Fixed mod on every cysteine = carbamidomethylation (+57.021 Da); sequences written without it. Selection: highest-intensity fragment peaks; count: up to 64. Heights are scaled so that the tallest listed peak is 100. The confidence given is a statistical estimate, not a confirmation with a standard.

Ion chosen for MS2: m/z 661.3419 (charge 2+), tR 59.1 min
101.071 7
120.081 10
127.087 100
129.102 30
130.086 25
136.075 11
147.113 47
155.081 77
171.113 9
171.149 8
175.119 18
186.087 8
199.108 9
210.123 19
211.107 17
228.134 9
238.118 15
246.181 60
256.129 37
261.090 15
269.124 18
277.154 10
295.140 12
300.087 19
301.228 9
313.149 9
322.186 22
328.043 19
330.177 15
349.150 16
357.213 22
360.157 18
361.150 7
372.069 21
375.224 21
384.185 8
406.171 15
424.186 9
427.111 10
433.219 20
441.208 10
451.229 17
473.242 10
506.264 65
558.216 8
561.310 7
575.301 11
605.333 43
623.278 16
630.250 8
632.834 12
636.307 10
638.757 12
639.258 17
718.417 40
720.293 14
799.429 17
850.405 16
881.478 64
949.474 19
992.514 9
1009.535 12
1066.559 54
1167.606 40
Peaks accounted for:
147.113 → y1 +K
246.181 → y2 +V
375.224 → y3 +E
506.264 → y4 +M
605.333 → y5 +V
718.417 → y6 +L
881.478 → y7 +Y
1009.535 → y8 +Q
1066.559 → y9 +G
1167.606 → y10 +T
632.834 → y11++ +P
155.081 → b2 +GP
256.129 → b3 +T
313.149 → b4 +G
441.208 → b5 +Q
129.102 → y1-H2O
130.086 → y1-NH3
357.213 → y3-H2O
992.514 → y8-NH3
575.301 → y10-H2O++
238.118 → b3-H2O
295.140 → b4-H2O
424.186 → b5-NH3
127.087 → a2
228.134 → a3
171.113 → PT-CO internal
186.087 → GQ internal
199.108 → PT internal
261.090 → ME internal
277.154 → YL internal
349.150 → GQY internal
360.157 → VME internal
384.185 → PTGQ internal
473.242 → LVME internal
101.071 → immonium Q
136.075 → immonium Y
Ranking:
  GPTGQYLVMEVK: very strong
Elemental formula: C59H96N14O18S
Intensity explained: 70%
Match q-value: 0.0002
Source protein: ATP synthase subunit beta (atpD, D8DW44)
Measured neutral mass: 1320.669 Da

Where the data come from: Sample: Segatella baroniae B14. Sample conditions: strain: B14; material: cells; medium: M2-B. Peptides were generated by digestion with trypsin. The measurements used Q Exactive HF as the mass spectrometer and HCD for fragmentation.